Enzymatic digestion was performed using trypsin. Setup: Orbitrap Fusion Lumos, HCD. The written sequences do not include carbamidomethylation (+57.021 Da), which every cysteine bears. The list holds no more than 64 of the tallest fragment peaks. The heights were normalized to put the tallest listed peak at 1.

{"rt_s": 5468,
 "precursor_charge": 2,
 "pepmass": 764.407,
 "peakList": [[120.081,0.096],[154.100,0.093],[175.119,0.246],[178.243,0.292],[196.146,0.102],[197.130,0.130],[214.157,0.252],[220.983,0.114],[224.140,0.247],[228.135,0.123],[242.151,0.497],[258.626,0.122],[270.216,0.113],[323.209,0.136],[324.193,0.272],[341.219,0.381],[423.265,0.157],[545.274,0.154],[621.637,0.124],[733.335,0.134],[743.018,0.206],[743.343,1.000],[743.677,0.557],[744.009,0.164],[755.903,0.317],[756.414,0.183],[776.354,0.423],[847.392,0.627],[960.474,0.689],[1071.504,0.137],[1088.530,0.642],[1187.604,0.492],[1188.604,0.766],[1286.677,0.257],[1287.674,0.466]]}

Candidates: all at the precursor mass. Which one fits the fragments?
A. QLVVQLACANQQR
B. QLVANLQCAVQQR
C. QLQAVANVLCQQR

The answer is A.

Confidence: 99%
Peak labels: 175.119 [y1], 545.274 [y4], 776.354 [y6], 847.392 [y7], 960.474 [y8], 1088.530 [y9], 1187.604 [y10], 1286.677 [y11], 242.151 [b2], 341.219 [b3], 1071.504 [y9-NH3], 224.140 [b2-H2O], 323.209 [b3-H2O], 324.193 [b3-NH3], 423.265 [b4-NH3], 214.157 [a2], 755.903 [precursor-NH3^2], 228.135 [internal-VQ]